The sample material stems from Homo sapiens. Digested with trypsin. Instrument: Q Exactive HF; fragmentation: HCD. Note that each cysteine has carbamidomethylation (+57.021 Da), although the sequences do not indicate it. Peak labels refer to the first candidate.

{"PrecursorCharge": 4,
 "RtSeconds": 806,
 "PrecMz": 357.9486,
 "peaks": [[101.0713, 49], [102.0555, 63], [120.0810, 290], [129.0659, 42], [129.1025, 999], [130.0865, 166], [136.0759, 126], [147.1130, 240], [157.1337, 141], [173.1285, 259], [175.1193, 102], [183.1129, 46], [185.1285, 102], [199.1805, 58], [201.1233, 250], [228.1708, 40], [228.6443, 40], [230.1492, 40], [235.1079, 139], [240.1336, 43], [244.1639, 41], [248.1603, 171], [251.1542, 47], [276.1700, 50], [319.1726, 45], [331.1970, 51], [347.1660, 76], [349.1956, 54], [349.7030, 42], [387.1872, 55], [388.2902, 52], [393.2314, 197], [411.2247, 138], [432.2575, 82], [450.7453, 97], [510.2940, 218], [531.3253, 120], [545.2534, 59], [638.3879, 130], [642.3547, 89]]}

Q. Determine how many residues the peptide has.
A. Its length is 12 residues.

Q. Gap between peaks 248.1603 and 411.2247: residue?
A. A residue mass of 163.0633, that of tyrosine (Y), matches the observed gap of 163.0644.

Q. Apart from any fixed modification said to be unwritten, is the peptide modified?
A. None to report.

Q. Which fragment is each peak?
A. E immonium (102.0555); F immonium (120.0810); y1-H2O (129.1025); y1-NH3 (130.0865); Y immonium (136.0759); y1 (147.1130); b2 (228.1708); y2-H2O (230.1492); y2 (248.1603); y6++ (393.2314); y3 (411.2247); y7++ (450.7453); y4 (510.2940); y5 (638.3879)

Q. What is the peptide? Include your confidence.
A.
1. VKETADFKVYTK (prob. 0.99)

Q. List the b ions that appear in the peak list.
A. b2.

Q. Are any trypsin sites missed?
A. 2 left uncut: after K2 and K8.